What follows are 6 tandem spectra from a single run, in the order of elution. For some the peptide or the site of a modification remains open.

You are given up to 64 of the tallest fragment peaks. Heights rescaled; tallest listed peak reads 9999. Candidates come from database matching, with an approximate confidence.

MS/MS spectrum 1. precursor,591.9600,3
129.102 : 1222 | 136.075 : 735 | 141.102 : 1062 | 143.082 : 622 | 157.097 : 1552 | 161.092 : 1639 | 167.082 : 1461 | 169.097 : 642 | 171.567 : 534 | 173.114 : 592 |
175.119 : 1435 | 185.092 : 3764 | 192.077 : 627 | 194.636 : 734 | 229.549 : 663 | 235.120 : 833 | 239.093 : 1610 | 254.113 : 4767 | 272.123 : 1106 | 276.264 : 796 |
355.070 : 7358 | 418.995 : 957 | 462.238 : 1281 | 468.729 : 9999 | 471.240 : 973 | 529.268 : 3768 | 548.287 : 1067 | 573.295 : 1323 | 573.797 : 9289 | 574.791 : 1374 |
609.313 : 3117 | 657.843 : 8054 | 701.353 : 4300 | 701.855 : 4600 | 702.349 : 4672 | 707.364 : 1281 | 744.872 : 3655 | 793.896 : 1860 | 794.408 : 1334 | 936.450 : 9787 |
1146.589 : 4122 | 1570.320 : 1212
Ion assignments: 175.119: y1, 573.295: y5, 936.450: y8, 468.729: y8^2, 1146.589: y10, 573.797: y10^2, 609.313: y11^2, 657.843: y12^2, 701.353: y13^2, 744.872: y14^2, 529.268: y15^3, 161.092: a2, 141.102: internal PA-CO, 157.097: internal SP-CO, 167.082: internal SP-H2O, 169.097: internal PA, 185.092: internal SP, 235.120: internal PH, 254.113: internal SPS-H2O, 272.123: internal SPS, 701.855: y13^2 isotope
Peptide call: TSPSSPAPLPHQ(deam)EATPR
Estimated confidence: 99%

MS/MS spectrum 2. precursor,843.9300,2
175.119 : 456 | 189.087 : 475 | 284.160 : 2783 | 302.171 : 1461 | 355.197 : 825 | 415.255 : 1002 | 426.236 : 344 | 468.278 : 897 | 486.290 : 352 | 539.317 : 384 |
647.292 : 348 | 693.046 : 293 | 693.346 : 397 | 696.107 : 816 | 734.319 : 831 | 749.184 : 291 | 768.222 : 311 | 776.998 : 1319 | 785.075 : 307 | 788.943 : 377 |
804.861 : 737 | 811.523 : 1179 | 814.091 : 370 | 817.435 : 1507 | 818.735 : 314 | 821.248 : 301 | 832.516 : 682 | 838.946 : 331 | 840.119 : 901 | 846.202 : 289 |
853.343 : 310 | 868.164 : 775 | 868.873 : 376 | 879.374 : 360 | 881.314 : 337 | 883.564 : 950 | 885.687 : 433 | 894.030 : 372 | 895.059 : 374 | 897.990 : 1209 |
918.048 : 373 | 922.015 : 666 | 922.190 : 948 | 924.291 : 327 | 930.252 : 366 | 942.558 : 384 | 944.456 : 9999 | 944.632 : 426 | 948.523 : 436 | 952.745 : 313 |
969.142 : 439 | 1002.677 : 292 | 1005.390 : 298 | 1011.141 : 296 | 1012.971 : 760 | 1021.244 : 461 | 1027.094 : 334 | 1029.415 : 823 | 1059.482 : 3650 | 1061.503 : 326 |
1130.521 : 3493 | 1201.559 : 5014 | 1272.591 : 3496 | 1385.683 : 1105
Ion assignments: 175.119: y1, 647.292: y5, 734.319: y6, 944.456: y8, 1059.482: y9, 1130.521: y10, 1201.559: y11, 1272.591: y12, 1385.683: y13, 693.346: y13^2, 189.087: b2, 302.171: b3, 415.255: b4, 486.290: b5, 284.160: b3-H2O, 468.278: b5-H2O, 539.317: b6-H2O, 355.197: internal PISG
Peptide call: TSILAAAN(deam)PISGHYDR
Estimated confidence: 99%

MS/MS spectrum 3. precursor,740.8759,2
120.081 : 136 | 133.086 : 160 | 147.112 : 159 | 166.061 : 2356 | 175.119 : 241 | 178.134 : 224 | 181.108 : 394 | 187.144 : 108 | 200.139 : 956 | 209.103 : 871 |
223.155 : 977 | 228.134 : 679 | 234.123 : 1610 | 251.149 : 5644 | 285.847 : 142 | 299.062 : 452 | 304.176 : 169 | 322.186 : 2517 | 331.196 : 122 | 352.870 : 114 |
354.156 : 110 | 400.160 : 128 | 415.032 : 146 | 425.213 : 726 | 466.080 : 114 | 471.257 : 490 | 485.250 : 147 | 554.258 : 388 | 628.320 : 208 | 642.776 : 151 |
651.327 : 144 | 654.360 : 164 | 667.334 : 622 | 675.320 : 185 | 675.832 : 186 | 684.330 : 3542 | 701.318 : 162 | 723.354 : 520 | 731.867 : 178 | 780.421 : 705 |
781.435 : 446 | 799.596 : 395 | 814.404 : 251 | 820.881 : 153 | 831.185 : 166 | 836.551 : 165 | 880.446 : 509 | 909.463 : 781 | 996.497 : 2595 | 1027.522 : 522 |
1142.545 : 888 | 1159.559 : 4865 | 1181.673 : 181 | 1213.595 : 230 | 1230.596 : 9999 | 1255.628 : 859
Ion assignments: 175.119: y1, 425.213: y3, 554.258: y4, 667.334: y5, 780.421: y6, 909.463: y7, 996.497: y8, 1159.559: y9, 1230.596: y10, 684.330: y11^2, 251.149: b2, 322.186: b3, 485.250: b4, 701.318: b6, 814.404: b7, 675.320: y11-H2O^2, 304.176: b3-H2O, 223.155: a2, 731.867: p-H2O^2, 181.108: internal HA-CO, 209.103: internal HA
Peptide call: IHAYSQ(deam)LLESYR
Estimated confidence: 99%

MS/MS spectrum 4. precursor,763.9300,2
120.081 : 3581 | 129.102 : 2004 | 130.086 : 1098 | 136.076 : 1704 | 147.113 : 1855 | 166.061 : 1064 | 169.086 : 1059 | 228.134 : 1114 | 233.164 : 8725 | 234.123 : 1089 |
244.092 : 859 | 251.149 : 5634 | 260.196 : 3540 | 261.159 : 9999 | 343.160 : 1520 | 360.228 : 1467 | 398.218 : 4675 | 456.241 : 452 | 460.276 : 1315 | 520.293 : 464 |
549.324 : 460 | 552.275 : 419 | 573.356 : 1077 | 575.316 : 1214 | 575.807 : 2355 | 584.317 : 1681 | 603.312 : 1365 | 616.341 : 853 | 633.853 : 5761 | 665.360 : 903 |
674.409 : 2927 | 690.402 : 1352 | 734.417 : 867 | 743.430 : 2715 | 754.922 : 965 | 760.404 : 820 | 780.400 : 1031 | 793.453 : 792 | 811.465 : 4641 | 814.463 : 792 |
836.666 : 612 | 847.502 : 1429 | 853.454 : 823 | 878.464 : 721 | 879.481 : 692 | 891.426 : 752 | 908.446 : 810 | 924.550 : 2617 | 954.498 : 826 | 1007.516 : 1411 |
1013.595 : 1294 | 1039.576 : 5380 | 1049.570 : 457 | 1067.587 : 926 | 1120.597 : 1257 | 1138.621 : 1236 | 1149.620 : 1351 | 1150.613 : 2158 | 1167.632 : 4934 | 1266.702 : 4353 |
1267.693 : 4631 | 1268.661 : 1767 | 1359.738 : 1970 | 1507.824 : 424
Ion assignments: 147.113: y1, 260.196: y2, 460.276: y4, 573.356: y5, 674.409: y6, 811.465: y7, 924.550: y8, 1039.576: y9, 520.293: y9^2, 1167.632: y10, 584.317: y10^2, 1266.702: y11, 633.853: y11^2, 690.402: y12^2, 261.159: b2, 360.228: b3, 603.312: b5, 853.454: b7, 954.498: b8, 1067.587: b9, 1138.621: b10, 129.102: y1-H2O, 130.086: y1-NH3, 793.453: y7-H2O, 1149.620: y10-H2O, 1150.613: y10-NH3, 575.316: y10-H2O^2, 575.807: y10-NH3^2, 1049.570: b9-H2O, 233.164: a2, 754.922: p-H2O^2, 228.134: internal VQ, 244.092: internal QN(deam), 251.149: internal IH, 343.160: internal VQN(deam), 456.241: internal LVQN(deam), 120.081: immonium F
Peptide call: FLVQN(deam)IHTLAELK
Estimated confidence: 99%

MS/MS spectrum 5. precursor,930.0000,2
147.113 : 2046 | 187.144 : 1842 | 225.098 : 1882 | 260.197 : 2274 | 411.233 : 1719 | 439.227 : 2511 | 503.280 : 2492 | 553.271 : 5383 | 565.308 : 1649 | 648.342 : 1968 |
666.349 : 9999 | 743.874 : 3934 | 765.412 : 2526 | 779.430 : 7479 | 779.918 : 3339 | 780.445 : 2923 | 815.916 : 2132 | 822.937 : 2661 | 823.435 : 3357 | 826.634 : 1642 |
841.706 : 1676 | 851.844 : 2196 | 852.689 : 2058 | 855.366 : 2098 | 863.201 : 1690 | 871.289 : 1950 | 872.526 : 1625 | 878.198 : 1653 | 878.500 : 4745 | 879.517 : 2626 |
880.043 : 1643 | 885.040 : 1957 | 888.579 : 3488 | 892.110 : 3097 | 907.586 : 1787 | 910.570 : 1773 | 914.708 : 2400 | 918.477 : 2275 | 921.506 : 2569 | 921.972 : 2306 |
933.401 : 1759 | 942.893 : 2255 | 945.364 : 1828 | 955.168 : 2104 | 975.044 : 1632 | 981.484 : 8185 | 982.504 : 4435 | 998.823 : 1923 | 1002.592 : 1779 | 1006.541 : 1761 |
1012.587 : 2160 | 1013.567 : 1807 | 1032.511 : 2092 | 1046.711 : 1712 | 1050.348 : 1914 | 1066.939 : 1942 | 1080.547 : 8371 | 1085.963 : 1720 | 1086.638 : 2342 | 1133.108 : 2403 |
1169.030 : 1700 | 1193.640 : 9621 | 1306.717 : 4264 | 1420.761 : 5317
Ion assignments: 147.113: y1, 260.197: y2, 503.280: y4, 765.412: y6, 981.484: y8, 1080.547: y9, 1306.717: y11, 1420.761: y12, 822.937: y14^2, 439.227: b4, 553.271: b5, 666.349: b6, 779.430: b7, 878.500: b8, 1193.640: b11, 648.342: b6-H2O, 187.144: a2, 411.233: a4, 225.098: internal SH, 823.435: y14^2 isotope
Peptide call: TLSHNLLVSEVYNQ(deam)LK
Estimated confidence: 70%
Not ruled out: TLSHNLLVSEVYN(deam)QLK (25%)

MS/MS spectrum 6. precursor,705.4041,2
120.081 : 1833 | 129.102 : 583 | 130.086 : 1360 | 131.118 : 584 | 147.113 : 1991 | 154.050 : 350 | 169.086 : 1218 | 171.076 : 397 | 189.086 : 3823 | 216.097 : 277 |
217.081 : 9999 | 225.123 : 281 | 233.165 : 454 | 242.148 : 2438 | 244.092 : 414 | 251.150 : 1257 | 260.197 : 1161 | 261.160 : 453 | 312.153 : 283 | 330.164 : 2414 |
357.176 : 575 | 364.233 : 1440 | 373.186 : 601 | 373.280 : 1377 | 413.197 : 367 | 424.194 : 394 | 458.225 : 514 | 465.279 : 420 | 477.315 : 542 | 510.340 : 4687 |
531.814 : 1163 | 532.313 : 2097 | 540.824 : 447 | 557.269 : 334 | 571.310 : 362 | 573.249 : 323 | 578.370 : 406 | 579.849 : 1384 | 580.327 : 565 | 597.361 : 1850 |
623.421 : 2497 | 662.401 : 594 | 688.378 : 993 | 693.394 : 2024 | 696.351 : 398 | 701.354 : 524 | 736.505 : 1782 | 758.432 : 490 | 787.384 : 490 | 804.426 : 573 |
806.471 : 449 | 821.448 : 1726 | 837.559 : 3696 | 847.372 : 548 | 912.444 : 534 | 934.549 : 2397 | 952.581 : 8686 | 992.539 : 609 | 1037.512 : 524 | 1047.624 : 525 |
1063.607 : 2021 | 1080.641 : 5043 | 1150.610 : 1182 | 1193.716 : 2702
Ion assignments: 147.113: y1, 260.197: y2, 373.280: y3, 510.340: y4, 623.421: y5, 736.505: y6, 837.559: y7, 952.581: y8, 1080.641: y9, 540.824: y9^2, 1193.716: y10, 597.361: y10^2, 217.081: b2, 330.164: b3, 458.225: b4, 573.249: b5, 787.384: b7, 1037.512: b9, 1150.610: b10, 129.102: y1-H2O, 130.086: y1-NH3, 1063.607: y9-NH3, 531.814: y9-H2O^2, 532.313: y9-NH3^2, 312.153: b3-H2O, 189.086: a2, 216.097: internal QD-CO, 242.148: internal LQ, 244.092: internal QD, 251.150: internal IH, 357.176: internal LQD, 364.233: internal LIH, 465.279: internal TLIH, 477.315: internal LIHL
Peptide call: SQ(deam)LQDTLIHLIK
Estimated confidence: 99%

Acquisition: The sample was sourced from Homo sapiens. The sample: run type: fraction series; strain: HEK293; material: cells; fraction: 18. The proteins were cleaved with trypsin. Acquired with HCD fragmentation.